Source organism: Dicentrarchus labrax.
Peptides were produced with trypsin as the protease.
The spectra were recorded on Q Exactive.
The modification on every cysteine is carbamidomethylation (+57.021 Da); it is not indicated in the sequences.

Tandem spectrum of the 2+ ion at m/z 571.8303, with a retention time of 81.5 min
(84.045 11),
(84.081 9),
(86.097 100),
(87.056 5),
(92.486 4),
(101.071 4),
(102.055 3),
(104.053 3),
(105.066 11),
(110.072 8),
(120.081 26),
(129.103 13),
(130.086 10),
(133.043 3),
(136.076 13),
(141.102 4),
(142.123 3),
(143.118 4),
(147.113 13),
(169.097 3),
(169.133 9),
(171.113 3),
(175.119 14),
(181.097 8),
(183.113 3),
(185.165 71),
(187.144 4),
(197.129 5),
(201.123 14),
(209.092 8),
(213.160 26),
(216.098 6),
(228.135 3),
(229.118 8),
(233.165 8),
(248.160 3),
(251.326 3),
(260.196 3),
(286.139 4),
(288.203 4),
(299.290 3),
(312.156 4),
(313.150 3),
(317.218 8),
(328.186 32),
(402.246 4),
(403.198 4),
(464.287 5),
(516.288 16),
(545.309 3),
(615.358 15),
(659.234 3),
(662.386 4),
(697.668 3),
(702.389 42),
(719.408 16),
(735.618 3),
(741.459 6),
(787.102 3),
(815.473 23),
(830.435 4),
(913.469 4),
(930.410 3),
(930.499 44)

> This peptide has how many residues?
The peptide has 10 residues.

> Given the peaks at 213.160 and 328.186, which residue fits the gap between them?
Delta = 115.026; match: aspartate (D) (residue mass 115.027).

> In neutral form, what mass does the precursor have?
1141.646 Da; that is (m/z − 1.00728) times 2.

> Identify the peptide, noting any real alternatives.
VLDLSVNNLR - almost certain

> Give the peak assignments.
[(86.097, "immonium L/I"), (87.056, "immonium N"), (175.119, "y1"), (183.113, "LS-H2O internal"), (185.165, "a2"), (201.123, "LS internal"), (213.160, "b2"), (228.135, "NL internal"), (229.118, "LD internal"), (288.203, "y2"), (328.186, "b3"), (402.246, "y3"), (516.288, "y4"), (615.358, "y5"), (702.389, "y6"), (815.473, "y7"), (913.469, "y8-NH3"), (930.499, "y8")]

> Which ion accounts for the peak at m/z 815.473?
Assignment for m/z 815.473: y7, i.e. the last 7 residues (LSVNNLR), charge 1+.

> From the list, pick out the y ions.
y1, y2, y3, y4, y5, y6, y7 and y8.